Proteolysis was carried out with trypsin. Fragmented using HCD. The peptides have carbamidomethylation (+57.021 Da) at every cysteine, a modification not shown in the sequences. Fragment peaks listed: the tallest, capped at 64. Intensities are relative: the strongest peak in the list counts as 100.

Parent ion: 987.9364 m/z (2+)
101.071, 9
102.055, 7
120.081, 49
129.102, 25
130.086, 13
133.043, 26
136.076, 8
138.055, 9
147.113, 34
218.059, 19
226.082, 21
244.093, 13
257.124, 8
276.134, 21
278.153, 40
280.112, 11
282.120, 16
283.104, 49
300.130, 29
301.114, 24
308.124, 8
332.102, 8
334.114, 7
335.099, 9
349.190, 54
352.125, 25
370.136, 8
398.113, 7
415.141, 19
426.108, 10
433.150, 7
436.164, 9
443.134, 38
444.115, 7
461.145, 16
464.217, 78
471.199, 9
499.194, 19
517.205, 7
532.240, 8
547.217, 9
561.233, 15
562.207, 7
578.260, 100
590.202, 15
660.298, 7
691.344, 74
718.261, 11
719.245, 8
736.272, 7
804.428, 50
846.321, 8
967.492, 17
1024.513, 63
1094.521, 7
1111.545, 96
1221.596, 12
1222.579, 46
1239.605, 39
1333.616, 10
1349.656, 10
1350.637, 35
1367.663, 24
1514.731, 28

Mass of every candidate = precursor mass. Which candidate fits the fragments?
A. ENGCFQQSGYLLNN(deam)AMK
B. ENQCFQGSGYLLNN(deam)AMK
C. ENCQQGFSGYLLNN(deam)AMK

ENGCFQQSGYLLNN(deam)AMK, candidate A. b and y ions with a match: 17 for A, 11 for B and 11 for C.

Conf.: 98%
Explained peaks:
ion	m/z
y1	147.11
y2	278.15
y3	349.19
y4	464.22
y5	578.26
y6	691.34
y7	804.43
y8	967.49
y9	1024.51
y10	1111.55
y11	1239.61
y12	1367.66
y13	1514.73
b2	244.09
b3	301.11
b4	461.15
b6	736.27
y1-H2O	129.10
y1-NH3	130.09
y5-NH3	561.23
y10-NH3	1094.52
y11-H2O	1221.60
y11-NH3	1222.58
y12-H2O	1349.66
y12-NH3	1350.64
b2-H2O	226.08
b3-H2O	283.10
b4-H2O	443.13
b4-NH3	444.12
b5-H2O	590.20
b6-H2O	718.26
b6-NH3	719.25
b7-H2O	846.32
a1	102.06
a4	433.15
int GC	218.06
int QQ	257.12
int FQ	276.13
int SGY	308.12
int NGC	332.10
int CFQ	436.16
imm(Q)	101.07
imm(F)	120.08
imm(C(cam))	133.04
imm(Y)	136.08